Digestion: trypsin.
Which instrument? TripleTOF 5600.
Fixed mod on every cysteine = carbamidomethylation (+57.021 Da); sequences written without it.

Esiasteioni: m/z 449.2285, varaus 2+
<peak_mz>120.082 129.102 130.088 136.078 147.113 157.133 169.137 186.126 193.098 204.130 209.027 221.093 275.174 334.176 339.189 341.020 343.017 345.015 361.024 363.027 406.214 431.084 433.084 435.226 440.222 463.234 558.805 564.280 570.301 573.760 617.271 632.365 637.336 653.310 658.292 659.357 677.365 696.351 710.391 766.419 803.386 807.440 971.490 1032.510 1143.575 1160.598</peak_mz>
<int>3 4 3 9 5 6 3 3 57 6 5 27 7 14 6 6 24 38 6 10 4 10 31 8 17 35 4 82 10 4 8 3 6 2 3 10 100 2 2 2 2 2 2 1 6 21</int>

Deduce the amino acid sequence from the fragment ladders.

For the precursor at m/z 449.2285 in charge state 2+, the neutral mass is 896.442 Da.

y series read C-terminus first; origin at water plus a proton (19.018):
y1 147.113: +128.095 = K
y2 204.130: +57.017 = G
y3 275.174: +71.044 = A
y4 406.214: +131.040 = M
y5 463.234: +57.020 = G
y6 564.280: +101.046 = T
y7 677.365: +113.085 = L/I
From the last y ion to the intact peptide (MH+): 220.08 = a gap, perhaps G + Y

b series, N-terminal residue first, counted from a proton (1.007):
b2 221.093: +220.086 = a gap, perhaps G + Y
b3 334.176: +113.083 = L/I
b4 435.226: +101.050 = T

Result: <gap 220.086>LTGMAGK, incomplete where a mass is shown. Read L as L or I.

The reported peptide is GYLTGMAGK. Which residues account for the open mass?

220.086 Da is GY, whose residues add up to 220.085.
Whole peptide: calculated 896.443 Da, measured 896.442.

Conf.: almost certain, 99%
Marked peaks: {"y7": 677.37, "y6": 564.28, "a2": 193.10, "y5": 463.23, "b2": 221.09, "precursor-H2O²⁺": 440.22, "b3": 334.18, "y7-H2O": 659.36, "imm. Y": 136.08, "b4": 435.23, "y3": 275.17, "y2": 204.13, "y7²⁺": 339.19, "y1": 147.11, "y4": 406.21, "y1-H2O": 129.10, "y1-NH3": 130.09, "y2-H2O": 186.13}